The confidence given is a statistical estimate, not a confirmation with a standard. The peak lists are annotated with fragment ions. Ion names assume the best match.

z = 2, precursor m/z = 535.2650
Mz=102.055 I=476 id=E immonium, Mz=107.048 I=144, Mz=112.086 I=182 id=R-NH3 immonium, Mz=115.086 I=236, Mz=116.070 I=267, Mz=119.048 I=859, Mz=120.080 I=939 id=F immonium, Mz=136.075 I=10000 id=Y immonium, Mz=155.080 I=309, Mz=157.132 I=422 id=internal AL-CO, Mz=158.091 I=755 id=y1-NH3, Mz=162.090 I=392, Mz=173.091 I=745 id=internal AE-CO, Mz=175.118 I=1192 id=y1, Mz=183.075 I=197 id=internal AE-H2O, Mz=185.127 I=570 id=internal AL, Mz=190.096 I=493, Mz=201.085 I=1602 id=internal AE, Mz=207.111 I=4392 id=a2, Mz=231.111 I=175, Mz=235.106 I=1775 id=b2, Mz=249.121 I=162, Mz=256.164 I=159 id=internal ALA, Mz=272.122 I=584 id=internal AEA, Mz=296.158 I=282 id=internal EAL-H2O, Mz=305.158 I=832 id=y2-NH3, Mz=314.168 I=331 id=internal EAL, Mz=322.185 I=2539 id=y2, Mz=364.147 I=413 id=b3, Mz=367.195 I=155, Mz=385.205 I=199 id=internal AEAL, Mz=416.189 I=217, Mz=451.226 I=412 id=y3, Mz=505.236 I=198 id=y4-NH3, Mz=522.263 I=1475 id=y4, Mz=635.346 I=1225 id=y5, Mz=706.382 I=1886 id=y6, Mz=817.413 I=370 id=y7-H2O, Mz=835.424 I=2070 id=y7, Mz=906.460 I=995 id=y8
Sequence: YAEALAEFR
How sure: 99%
Other contenders: none in contention
Formula: C49H72N12O15
Precursor error: -8.0 ppm
Share of listed intensity explained: 92%
Bonds covered: 8 of 8
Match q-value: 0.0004
Protein match: Tetratricopeptide repeat protein (SCO1790, Q9S210)
Precursor neutral mass: 1068.515 Da
Order not shown by the fragments: none

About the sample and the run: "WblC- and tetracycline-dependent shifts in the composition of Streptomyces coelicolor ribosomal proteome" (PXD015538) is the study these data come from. Source species: Streptomyces coelicolor A3(2). Sample conditions: strain: A3(2); material: 70S ribosome fraction; genotype: wblC deletion mutant; treatment: tetracycline; dose: 0.25 µg/ml; time: 2 h. Digested with trypsin. Tandem mass spectra were obtained on Q Exactive by means of HCD fragmentation.